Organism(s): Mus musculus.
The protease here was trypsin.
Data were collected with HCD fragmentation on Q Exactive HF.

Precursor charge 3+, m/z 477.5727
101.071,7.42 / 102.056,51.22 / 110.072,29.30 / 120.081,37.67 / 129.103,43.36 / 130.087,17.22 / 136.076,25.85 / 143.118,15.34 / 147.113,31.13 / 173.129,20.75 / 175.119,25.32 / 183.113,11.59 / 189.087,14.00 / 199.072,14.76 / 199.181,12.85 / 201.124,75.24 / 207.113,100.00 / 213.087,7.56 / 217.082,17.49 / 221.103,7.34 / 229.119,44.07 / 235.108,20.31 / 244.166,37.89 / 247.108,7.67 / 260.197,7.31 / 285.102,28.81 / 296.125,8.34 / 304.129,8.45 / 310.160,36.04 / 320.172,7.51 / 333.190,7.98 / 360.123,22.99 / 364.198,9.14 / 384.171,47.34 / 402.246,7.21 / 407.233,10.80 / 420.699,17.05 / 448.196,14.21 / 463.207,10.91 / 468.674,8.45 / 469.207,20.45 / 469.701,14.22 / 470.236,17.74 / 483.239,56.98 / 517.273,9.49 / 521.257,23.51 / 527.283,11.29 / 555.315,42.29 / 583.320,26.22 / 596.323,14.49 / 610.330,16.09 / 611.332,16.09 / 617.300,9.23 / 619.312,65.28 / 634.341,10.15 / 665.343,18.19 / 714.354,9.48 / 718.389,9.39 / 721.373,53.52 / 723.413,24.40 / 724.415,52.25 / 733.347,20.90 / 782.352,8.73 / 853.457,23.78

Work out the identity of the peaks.
y1 147.113
y2 260.197
y3 407.233
y5 619.312
y5++ 310.160
b2 285.102
b3 384.171
b4 483.239
b5 596.323
y1-H2O 129.103
y1-NH3 130.087
y5-CH4SO 555.315
b2-CH4SO 221.103
b3-CH4SO 320.172
b6-H2O 665.343
int PDM(ox) 360.123
Imm-E 102.056
Imm-H 110.072

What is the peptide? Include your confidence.
M(ox)HVVISEPDM(ox)IK
Match confidence: 99%
Likely also present: TRPDLISEDVQR/3 at m/z 476.92, with y1 175.119, y3 402.246, b4 470.236, y4 517.273, b5 583.320, y6 733.347